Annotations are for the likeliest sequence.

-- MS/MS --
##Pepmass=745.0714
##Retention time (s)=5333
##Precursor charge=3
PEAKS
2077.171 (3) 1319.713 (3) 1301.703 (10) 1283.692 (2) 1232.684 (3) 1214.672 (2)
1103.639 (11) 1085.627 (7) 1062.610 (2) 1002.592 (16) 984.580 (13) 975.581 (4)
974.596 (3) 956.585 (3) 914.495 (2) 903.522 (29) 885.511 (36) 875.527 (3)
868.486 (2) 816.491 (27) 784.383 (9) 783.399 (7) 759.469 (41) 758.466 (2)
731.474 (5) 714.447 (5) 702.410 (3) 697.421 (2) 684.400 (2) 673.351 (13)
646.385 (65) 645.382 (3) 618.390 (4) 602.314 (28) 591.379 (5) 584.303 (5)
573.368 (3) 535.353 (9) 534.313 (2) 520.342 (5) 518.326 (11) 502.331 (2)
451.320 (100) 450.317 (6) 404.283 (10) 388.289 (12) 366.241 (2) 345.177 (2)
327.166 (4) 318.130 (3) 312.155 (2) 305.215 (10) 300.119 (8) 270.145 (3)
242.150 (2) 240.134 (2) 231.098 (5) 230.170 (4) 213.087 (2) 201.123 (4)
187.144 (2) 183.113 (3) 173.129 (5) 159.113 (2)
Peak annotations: 451.320 = y1 +K(+304.21), 602.314 = y2 +C(+47.98), 673.351 = y3 +A, 914.495 = y5 +LQ, 404.283 = b1 +(+304.21)-V, 518.326 = b2 +N, 646.385 = b3 +Q, 759.469 = b4 +I, 816.491 = b5 +G, 903.522 = b6 +S, 1002.592 = b7 +V, 1103.639 = b8 +T, 1232.684 = b9 +E, 1319.713 = b10 +S, 584.303 = y2-H2O, 783.399 = y4-H2O, 784.383 = y4-NH3, 885.511 = b6-H2O, 984.580 = b7-H2O, 1085.627 = b8-H2O, 1214.672 = b9-H2O, 1301.703 = b10-H2O, 618.390 = a3, 731.474 = a4, 875.527 = a6, 974.596 = a7, 173.129 = int VT-CO, 183.113 = int VT-H2O, 201.123 = int VT, 213.087 = int TE-H2O, 231.098 = int TE, 242.150 = int QI, 300.119 = int TES-H2O, 318.130 = int TES, 345.177 = int GSVT, 305.215 = cleaved tag
First choice: (+304.21)-VNQIGSVTESLQAC(+47.98)K(+304.21) [low, 60%]; or (+304.21)-VNQIGSVTESIQAC(+47.98)K(+304.21) [very low, 30%]
Neutral mass: 2232.192 Da

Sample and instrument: Biological source: Rattus norvegicus. Conditions of this sample: material: hippocampus; time: young adult (8 weeks old at start); tmt mix: ethanol gavage and water gavage rats; fraction: 2. The digesting enzyme was trypsin. Recorded on Q Exactive HF.